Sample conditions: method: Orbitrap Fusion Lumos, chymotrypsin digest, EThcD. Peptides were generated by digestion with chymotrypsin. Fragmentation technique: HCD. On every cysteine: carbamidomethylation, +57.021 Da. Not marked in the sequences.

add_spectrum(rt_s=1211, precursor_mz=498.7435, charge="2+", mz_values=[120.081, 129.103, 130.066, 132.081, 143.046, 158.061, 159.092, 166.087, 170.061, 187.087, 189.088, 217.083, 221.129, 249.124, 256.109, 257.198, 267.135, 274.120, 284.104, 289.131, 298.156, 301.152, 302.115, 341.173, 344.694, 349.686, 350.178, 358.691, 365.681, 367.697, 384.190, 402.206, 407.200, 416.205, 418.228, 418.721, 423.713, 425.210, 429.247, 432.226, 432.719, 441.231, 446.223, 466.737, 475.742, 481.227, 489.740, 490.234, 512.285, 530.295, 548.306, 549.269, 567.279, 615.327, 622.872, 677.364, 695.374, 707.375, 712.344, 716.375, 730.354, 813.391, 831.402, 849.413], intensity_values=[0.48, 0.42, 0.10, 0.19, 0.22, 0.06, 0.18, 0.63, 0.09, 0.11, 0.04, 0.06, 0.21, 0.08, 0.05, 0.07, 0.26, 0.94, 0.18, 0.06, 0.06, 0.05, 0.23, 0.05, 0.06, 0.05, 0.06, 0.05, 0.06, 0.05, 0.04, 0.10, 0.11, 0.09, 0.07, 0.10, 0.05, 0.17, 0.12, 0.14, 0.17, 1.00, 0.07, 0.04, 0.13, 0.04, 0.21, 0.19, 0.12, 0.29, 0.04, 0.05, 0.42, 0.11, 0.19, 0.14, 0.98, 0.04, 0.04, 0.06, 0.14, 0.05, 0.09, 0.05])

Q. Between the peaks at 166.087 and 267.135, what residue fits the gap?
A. The residue matching the gap of 101.048 is threonine (T), residue mass 101.048.

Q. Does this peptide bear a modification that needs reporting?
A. No.

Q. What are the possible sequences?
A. DWKKGDTF [near certain]

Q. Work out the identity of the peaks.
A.
- 441.231: y7^2
- 695.374: y6
- 274.120: a2
- 166.087: y1
- 120.081: Imm-F
- 567.279: y5
- 267.135: y2
- 302.115: b2
- 489.740: parent-18^2
- 490.234: parent-17^2
- 159.092: Imm-W
- 284.104: b2-18
- 432.719: y7-17^2
- 677.364: y6-18
- 432.226: y7-18^2
- 730.354: b6
- 429.247: internal KKGD
- 407.200: b7-18^2
- 615.327: b5
- 831.402: b7
- 416.205: b7^2
- 249.124: y2-18
- 257.198: internal KK
- 365.681: b6^2
- 217.083: internal DT
- 301.152: internal KGD
- 549.269: y5-18
- 813.391: b7-18
- 189.088: internal DT-28
- 712.344: b6-18